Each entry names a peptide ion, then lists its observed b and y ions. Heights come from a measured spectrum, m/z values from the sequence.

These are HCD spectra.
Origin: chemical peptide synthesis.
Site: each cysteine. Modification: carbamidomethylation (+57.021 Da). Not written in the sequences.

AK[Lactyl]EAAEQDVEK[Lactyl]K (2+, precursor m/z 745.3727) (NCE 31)
	1218.5848 58 "y10"
	1143.5165 1 "b10"
	1089.5422 40 "y9"
	1018.5051 30 "y8"
	1014.4738 2 "b9"
	947.4680 24 "y7"
	915.4054 4 "b8"
	818.4254 14 "y6"
	709.8541 4 "y11(2+)"
	690.3668 16 "y5"
	672.3199 5 "b6"
	609.7961 1 "y10(2+)"
	575.3399 15 "y4"
	543.2773 9 "b5"
	476.2715 23 "y3"
	472.2402 14 "b4"
	409.7163 1 "y6(2+)"
	401.2031 61 "b3"
	400.6929 1 "b7(2+)"
	347.2289 40 "y2"
	272.1605 100 "b2"
	147.1128 18 "y1"

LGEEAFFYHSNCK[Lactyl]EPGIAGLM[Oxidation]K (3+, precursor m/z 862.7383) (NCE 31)
	1295.5691 5 "b11"
	1061.9806 1 "b18(2+)"
	957.4352 2 "b8"
	931.4918 18 "y9"
	892.8829 3 "b14(2+)"
	802.4492 96 "y8"
	794.3719 4 "b7"
	705.3964 24 "y7"
	648.3749 6 "y6"
	566.3076 4 "y10(2+)"
	535.2908 33 "y5"
	500.2351 11 "b5"
	464.2537 33 "y4"
	407.2323 7 "y3"
	401.7282 16 "y8(2+)"
	353.2018 1 "y7(2+)"
	300.1554 38 "b3"
	294.1482 43 "y2"
	171.1128 100 "b2"
	147.1128 35 "y1"

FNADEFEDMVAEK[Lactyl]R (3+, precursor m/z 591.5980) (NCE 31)
	1198.4722 1 "b10"
	1196.5616 1 "y9"
	1099.4037 3 "b9"
	1049.4932 2 "y8"
	968.3632 12 "b8"
	920.4506 8 "y7"
	853.3363 1 "b7"
	805.4236 8 "y6"
	724.2937 5 "b6"
	720.8192 1 "y11(2+)"
	674.3832 38 "y5"
	663.3057 1 "y10(2+)"
	577.2253 11 "b5"
	575.3148 100 "y4"
	504.2776 25 "y3"
	448.1827 7 "b4"
	375.2350 27 "y2"
	337.6952 5 "y5(2+)"
	333.1557 4 "b3"
	288.1610 8 "y4(2+)"
	262.1186 11 "b2"
	175.1190 22 "y1"

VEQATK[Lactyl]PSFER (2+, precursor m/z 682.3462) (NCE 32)
	1264.6168 11 "y10"
	1135.5742 26 "y9"
	1007.5156 25 "y8"
	936.4785 31 "y7"
	835.4308 25 "y6"
	729.3777 3 "b6"
	635.3148 100 "y5"
	632.8120 2 "y10(2+)"
	595.2904 3 "b10(2+)"
	568.2908 5 "y9(2+)"
	538.2620 9 "y4"
	529.2617 5 "b5"
	468.7429 1 "y7(2+)"
	451.2299 5 "y3"
	428.2140 9 "b4"
	418.2191 3 "y6(2+)"
	357.1768 22 "b3"
	304.1616 8 "y2"
	229.1183 26 "b2"
	175.1190 18 "y1"

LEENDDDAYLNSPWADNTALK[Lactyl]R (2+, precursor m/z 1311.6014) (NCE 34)
	1720.8654 30 "y14"
	1557.8020 31 "y13"
	1444.7179 59 "y12"
	1330.6750 45 "y11"
	1243.6429 100 "y10"
	960.5109 16 "y8"
	889.4738 25 "y7"
	774.4468 65 "y6"
	559.3562 14 "y4"
	375.2350 21 "y2"
	243.1339 19 "b2"
	175.1190 44 "y1"

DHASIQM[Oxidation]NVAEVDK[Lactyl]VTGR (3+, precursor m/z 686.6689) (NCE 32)
	1426.6267 2 "b13"
	1212.5314 8 "b11"
	1145.6161 6 "y10"
	1083.4888 1 "b10"
	1046.5476 79 "y9"
	1012.4517 6 "b9"
	975.5106 31 "y8"
	913.9331 4 "b16(2+)"
	913.3832 19 "b8"
	903.4567 1 "y16(2+)"
	846.4680 70 "y7"
	799.3403 11 "b7"
	747.3995 55 "y6"
	656.3035 1 "b12(2+)"
	652.3049 45 "b6"
	632.3726 38 "y5"
	630.3331 3 "y11(2+)"
	606.7693 6 "b11(2+)"
	542.2480 7 "b10(2+)"
	524.2463 12 "b5"
	506.7295 27 "b9(2+)"
	488.2589 1 "y8(2+)"
	457.1953 13 "b8(2+)"
	432.2565 41 "y4"
	411.1623 6 "b4"
	400.1738 27 "b7(2+)"
	374.2034 4 "y6(2+)"
	333.1881 30 "y3"
	326.6561 10 "b6(2+)"
	324.1302 4 "b3"
	316.6899 1 "y5(2+)"
	253.0931 15 "b2"
	232.1404 32 "y2"
	175.1190 100 "y1"

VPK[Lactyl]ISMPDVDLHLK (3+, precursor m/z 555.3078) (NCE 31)
	1267.6715 1 "y11"
	1267.6603 1 "b11"
	1154.5874 5 "y10"
	1154.5762 5 "b10"
	1067.5554 1 "y9"
	1039.5492 1 "b9"
	940.4808 16 "b8"
	936.5149 68 "y8"
	839.4622 55 "y7"
	782.9238 4 "y13(2+)"
	759.4053 4 "b13(2+)"
	728.4011 27 "b6"
	724.4352 44 "y6"
	625.3668 53 "y5"
	597.3607 71 "b5"
	534.2813 6 "y9(2+)"
	520.2783 1 "b9(2+)"
	510.3398 61 "y4"
	510.3286 61 "b4"
	470.7440 1 "b8(2+)"
	468.7611 100 "y8(2+)"
	420.2347 4 "y7(2+)"
	413.2306 6 "b7(2+)"
	397.2445 65 "b3"
	362.7213 17 "y6(2+)"
	313.1870 6 "y5(2+)"
	299.1840 19 "b5(2+)"
	260.1969 20 "y2"
	255.6736 5 "y4(2+)"
	255.6679 5 "b4(2+)"
	199.1315 2 "y3(2+)"
	197.1284 8 "b2"
	147.1128 21 "y1"

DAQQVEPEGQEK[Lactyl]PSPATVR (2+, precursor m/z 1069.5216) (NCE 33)
	1467.7438 61 "y13"
	1241.6484 26 "y11"
	1056.5684 20 "y9"
	927.5258 41 "y8"
	912.4603 11 "y16(2+)"
	727.4097 100 "y7"
	543.3250 20 "y5"
	542.2569 48 "b5"
	443.1885 90 "b4"
	315.1299 74 "b3"
	274.1874 35 "y2"
	187.0713 39 "b2"
	175.1190 99 "y1"

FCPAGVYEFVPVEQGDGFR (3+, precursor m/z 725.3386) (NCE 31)
	1250.6165 1 "y11"
	1170.5288 2 "b10"
	1103.5480 7 "y10"
	1071.4604 9 "b9"
	1004.4796 100 "y9"
	924.3920 19 "b8"
	907.4268 9 "y8"
	808.3584 21 "y7"
	795.3494 12 "b7"
	679.3158 11 "y6"
	632.2861 15 "b6"
	551.2573 12 "y5"
	533.2177 3 "b5"
	502.7434 29 "y9(2+)"
	494.2358 5 "y4"
	379.2088 22 "y3"
	308.1064 13 "b2"
	175.1190 6 "y1"

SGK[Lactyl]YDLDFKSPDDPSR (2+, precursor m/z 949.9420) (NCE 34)
	1554.7070 9 "y13"
	1540.6802 7 "b13"
	1391.6438 13 "y12"
	1276.6168 9 "y11"
	1213.5735 9 "b10"
	1163.5327 18 "y10"
	1126.5415 2 "b9"
	1048.5059 19 "y9"
	998.4465 2 "b8"
	901.4374 11 "y8"
	851.3781 4 "b7"
	773.3424 25 "y7"
	736.3512 3 "b6"
	686.3104 20 "y6"
	638.8120 2 "y11(2+)"
	623.2672 9 "b5"
	508.2402 4 "b4"
	474.2307 16 "y4"
	359.2037 100 "y3"
	345.1768 51 "b3"
	175.1190 15 "y1"

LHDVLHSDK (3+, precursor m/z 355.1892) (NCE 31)
	813.4101 16 "y7"
	698.3832 13 "y6"
	599.3148 27 "y5"
	578.3297 9 "b5"
	486.2307 31 "y4"
	475.7382 100 "y8(2+)"
	465.2456 44 "b4"
	459.2274 15 "b8(2+)"
	407.2087 26 "y7(2+)"
	401.7140 3 "b7(2+)"
	366.1772 20 "b3"
	358.1979 4 "b6(2+)"
	349.6952 5 "y6(2+)"
	349.1718 56 "y3"
	300.1610 13 "y5(2+)"
	262.1397 13 "y2"
	251.1503 44 "b2"
	243.6190 21 "y4(2+)"
	175.0895 1 "y3(2+)"
	147.1128 42 "y1"

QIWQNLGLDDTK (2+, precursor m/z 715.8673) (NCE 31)
	1302.6688 5 "y11"
	1284.6219 1 "b11"
	1189.5848 89 "y10"
	1183.5742 1 "b10"
	1068.5472 1 "b9"
	1003.5055 28 "y9"
	953.5203 1 "b8"
	875.4469 81 "y8"
	840.4363 5 "b7"
	761.4039 45 "y7"
	670.3307 3 "b5"
	648.3199 100 "y6"
	595.2960 3 "y10(2+)"
	591.2985 22 "y5"
	556.2878 3 "b4"
	478.2144 44 "y4"
	428.2292 21 "b3"
	363.1874 27 "y3"
	248.1605 97 "y2"
	242.1499 73 "b2"
	147.1128 34 "y1"

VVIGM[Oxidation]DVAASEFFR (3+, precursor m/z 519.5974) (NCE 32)
	1245.5569 2 "y11"
	1235.5977 1 "b12"
	1188.5354 1 "y10"
	1088.5293 1 "b11"
	1041.5000 9 "y9"
	959.4866 1 "b10"
	926.4730 6 "y8"
	872.4546 4 "b9"
	827.4046 100 "y7"
	801.4175 10 "b8"
	756.3675 77 "y6"
	730.3804 14 "b7"
	729.3583 1 "y13(2+)"
	685.3304 79 "y5"
	679.8241 3 "y12(2+)"
	631.3120 34 "b6"
	623.2820 1 "y11(2+)"
	598.2984 35 "y4"
	594.7713 1 "y10(2+)"
	516.2850 8 "b5"
	469.2558 58 "y3"
	463.7402 1 "y8(2+)"
	414.2060 1 "y7(2+)"
	378.6874 1 "y6(2+)"
	369.2496 5 "b4"
	343.1689 6 "y5(2+)"
	322.1874 15 "y2"
	312.2282 9 "b3"
	299.6528 1 "y4(2+)"
	235.1315 2 "y3(2+)"
	199.1441 73 "b2"
	175.1190 27 "y1"

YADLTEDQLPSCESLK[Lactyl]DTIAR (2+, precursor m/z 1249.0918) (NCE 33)
	1104.5895 11 "y9"
	936.3945 11 "b8"
	575.3148 50 "y5"
	460.2878 100 "y4"
	350.1347 45 "b3"
	246.1561 9 "y2"
	235.1077 12 "b2"
	175.1190 24 "y1"